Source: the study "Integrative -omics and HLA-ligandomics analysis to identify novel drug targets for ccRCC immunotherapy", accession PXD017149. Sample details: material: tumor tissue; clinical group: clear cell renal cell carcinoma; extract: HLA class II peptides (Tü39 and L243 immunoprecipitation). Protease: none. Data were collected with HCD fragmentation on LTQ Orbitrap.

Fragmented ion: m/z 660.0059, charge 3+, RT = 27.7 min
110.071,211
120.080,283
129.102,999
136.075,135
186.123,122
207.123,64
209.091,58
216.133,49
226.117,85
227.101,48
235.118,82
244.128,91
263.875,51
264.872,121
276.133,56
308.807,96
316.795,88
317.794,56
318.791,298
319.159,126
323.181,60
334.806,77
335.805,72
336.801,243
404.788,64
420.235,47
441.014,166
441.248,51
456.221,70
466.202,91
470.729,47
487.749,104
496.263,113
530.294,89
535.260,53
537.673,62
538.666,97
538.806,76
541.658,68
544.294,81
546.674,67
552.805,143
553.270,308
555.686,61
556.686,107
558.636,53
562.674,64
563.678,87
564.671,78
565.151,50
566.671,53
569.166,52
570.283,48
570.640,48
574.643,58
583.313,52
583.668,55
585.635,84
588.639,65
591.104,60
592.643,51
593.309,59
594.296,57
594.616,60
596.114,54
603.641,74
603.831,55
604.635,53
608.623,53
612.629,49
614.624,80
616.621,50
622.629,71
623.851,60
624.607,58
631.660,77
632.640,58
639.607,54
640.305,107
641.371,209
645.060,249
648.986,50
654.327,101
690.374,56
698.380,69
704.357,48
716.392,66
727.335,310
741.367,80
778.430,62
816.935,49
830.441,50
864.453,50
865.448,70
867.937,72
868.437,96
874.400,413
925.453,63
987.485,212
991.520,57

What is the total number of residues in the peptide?
Residue count: 17.

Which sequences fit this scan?
KDKSKEFQLFSSPHGKD, near certain

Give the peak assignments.
874.40 (y8+); 727.34 (y7+); 553.27 (y5+); 120.08 (imm(F)); 987.49 (y9+); 110.07 (imm(H)); 552.81 (b9++); 319.16 (y3+); 496.26 (b8++); 640.31 (y6+); 487.75 (b8-NH3++); 654.33 (precursor-NH3+++); 868.44 (y15++ isotope); 244.13 (b2+); 226.12 (b2-H2O+); 544.29 (b9-NH3++); 867.94 (y15++); 456.22 (y4+); 698.38 (b6-H2O+); 716.39 (b6+); 925.45 (y16++); 323.18 (int HGK); 991.52 (b8+); 535.26 (y5-H2O+); 441.25 (b4-H2O+); 216.13 (a2+); 227.10 (b2-NH3+); 704.36 (b12-H2O++); 420.24 (int PHGK)

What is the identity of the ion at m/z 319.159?
The ion y3+ gives the peak at m/z 319.159; it corresponds to the last 3 residues (GKD), charge 1+.

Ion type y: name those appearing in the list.
y3, y4, y5, y6, y7, y8, y9, y15 and y16.